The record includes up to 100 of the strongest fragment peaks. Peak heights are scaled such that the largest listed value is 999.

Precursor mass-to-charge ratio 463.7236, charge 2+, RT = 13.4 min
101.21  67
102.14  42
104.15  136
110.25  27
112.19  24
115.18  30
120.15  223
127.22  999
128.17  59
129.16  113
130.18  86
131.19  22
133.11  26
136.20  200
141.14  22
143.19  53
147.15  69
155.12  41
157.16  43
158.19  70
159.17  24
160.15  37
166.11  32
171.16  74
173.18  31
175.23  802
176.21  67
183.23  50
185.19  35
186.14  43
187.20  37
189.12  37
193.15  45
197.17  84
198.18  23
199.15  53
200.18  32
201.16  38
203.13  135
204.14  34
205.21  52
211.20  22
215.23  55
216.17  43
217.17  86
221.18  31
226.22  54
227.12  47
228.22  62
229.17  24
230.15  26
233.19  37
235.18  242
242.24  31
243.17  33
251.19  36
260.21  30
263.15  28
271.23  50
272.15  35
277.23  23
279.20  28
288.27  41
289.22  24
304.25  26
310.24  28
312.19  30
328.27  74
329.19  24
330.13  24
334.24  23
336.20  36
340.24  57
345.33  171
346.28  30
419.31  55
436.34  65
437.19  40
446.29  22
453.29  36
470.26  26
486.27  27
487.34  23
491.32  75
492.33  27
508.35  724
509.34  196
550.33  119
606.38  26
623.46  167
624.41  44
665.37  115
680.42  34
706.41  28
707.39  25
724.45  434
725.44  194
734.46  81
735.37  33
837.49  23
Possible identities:
- AMTDYGIR | firm
Elemental formula: C39H63N11O13S
Monoisotopic mass: 925.4328 Da
Precursor mass error: -0.1 ppm
Share of listed intensity explained: 46%
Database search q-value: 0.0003
Order not fixed by the main ion series: A1-M2
Peak identities: y1 at 175.23, y2 at 288.27, y3 at 345.33, y4 at 508.35, y5 at 623.46, y6 at 724.45, b2 at 203.13, b3 at 304.25, y1-H2O at 157.16, y1-NH3 at 158.19, y2-NH3 at 271.23, y3-NH3 at 328.27, y4-NH3 at 491.32, y5-NH3 at 606.38, y6-H2O at 706.41, y7-H2O at 837.49, b2-H2O at 185.19, b7-H2O at 734.46, imm. M at 104.15, imm. Y at 136.20, y4-NH3 iso1 at 492.33, y4 iso1 at 509.34, y5 iso1 at 624.41, y6 iso1 at 725.44, b7-H2O iso1 at 735.37

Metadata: The specimen is from Apis mellifera. The digestion used trypsin. Recorded with HCD fragmentation (instrument: Orbitrap Exploris 240). Fragment m/z values are accurate only to about 0.5.